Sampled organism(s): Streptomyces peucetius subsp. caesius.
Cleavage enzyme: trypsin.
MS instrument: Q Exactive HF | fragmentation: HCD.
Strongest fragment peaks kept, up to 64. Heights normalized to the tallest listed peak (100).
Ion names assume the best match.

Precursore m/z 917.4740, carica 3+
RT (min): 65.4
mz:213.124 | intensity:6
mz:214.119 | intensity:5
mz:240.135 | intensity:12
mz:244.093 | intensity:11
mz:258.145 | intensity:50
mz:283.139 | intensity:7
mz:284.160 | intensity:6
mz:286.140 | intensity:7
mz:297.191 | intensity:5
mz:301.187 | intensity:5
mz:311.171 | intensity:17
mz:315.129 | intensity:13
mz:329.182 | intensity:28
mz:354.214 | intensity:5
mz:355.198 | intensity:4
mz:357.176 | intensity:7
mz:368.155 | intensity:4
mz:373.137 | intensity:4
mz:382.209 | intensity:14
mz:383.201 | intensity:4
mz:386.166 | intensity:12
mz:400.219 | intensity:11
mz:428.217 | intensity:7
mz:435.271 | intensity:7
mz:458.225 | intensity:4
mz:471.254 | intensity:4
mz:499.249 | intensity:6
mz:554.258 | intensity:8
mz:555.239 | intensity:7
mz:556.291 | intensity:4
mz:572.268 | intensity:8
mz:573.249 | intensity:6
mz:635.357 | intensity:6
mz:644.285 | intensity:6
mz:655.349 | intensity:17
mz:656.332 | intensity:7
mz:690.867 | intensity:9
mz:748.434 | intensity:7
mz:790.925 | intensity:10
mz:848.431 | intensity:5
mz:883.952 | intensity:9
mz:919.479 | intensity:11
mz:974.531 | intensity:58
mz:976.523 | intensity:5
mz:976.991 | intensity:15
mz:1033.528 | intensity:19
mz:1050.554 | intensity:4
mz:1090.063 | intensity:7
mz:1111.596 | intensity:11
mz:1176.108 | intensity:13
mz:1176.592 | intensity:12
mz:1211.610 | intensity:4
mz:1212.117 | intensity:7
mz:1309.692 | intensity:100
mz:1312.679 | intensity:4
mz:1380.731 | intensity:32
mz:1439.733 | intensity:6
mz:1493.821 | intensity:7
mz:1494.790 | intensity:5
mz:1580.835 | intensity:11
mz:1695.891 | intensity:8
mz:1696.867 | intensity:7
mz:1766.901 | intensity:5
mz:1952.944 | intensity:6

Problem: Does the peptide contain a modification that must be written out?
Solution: No, there is none to report.

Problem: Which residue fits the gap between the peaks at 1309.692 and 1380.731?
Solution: For a gap of 71.039, the match is alanine (A), with residue mass 71.037.

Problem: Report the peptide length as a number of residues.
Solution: It contains 27 residues.

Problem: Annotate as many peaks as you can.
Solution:
435.271,y3+ +FLR
635.357,y5+ +AE
748.434,y6+ +L
974.531,y8+ +PE
1111.596,y9+ +H
556.291,y9++
1309.692,y11+ +PT
655.349,y11++
1380.731,y12+ +A
690.867,y12++
1493.821,y13+ +L
1580.835,y14+ +S
790.925,y14++
1695.891,y15+ +D
848.431,y15++
1766.901,y16+ +A
883.952,y16++
919.479,y17++ +A
1952.944,y18+ +D
976.991,y18++
1033.528,y19++ +I
1090.063,y20++ +I
1176.108,y22++ +GD
1211.610,y23++ +A
258.145,b3+ +SVA
329.182,b4+ +A
400.219,b5+ +A
572.268,b7+ +GD
240.135,b3-H2O+
311.171,b4-H2O+
382.209,b5-H2O+
554.258,b7-H2O+
301.187,a4+
214.119,int AAA
244.093,int AGD
286.140,int GDI
315.129,int AAGD
357.176,int AGDI
373.137,int DAAD
1212.117,y23++ M+1

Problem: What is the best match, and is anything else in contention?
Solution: SVAAAGDIIDAADSLAPTHPELAEFLR
Estimated confidence: almost certain
Alternative assignments: none

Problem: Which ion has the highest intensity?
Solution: The m/z 1309.692 peak is y11+, meaning the last 11 residues (PTHPELAEFLR), charge 1+.

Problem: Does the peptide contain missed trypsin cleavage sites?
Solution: The peptide contains none.

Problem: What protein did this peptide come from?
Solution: DNA-binding protein (OGH68_18700, A0ABY6I8H5), residues 137 to 163.

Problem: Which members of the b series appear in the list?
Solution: b3, b4, b5 and b7.